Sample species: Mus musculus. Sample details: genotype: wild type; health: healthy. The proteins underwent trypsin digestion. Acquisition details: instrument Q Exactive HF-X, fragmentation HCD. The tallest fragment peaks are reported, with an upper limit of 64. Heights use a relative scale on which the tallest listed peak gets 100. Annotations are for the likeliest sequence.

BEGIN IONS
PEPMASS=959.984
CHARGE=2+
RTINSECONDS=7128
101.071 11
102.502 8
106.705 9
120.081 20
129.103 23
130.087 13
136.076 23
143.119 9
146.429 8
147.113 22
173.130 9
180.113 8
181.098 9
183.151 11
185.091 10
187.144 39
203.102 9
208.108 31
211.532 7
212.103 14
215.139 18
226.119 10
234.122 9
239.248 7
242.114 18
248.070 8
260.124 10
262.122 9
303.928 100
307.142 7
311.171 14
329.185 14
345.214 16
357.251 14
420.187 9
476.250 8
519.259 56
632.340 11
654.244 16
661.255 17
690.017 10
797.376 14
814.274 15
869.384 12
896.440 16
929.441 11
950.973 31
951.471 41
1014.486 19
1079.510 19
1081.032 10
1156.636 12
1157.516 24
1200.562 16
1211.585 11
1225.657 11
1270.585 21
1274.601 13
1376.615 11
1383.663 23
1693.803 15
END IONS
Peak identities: b5-NH3 = 519.259, p-NH3^2+ = 951.471, p-H2O^2+ = 950.973, b2-H2O = 208.108, y9 = 1157.516, y1-H2O = 129.103, y11 = 1383.663, y1 = 147.113, y10 = 1270.585, imm F = 120.081, y7 = 896.440, y6 = 797.376, internal PNV = 311.171, y1-NH3 = 130.087, b6-NH3 = 632.340, a1 = 101.071, b2 = 226.119, b4-NH3 = 420.187
Top candidate: QPPNVILTC(cam)VFWDMAK (0.90)
Modifications: carbamidomethylation on C9
Molecular formula: C88H135N21O23S2
Intensity explained: 38%
Bond coverage: 7 of 15
Residues whose order the peaks leave open: Q1-P2, P3-V5, T8-C9, F11-A15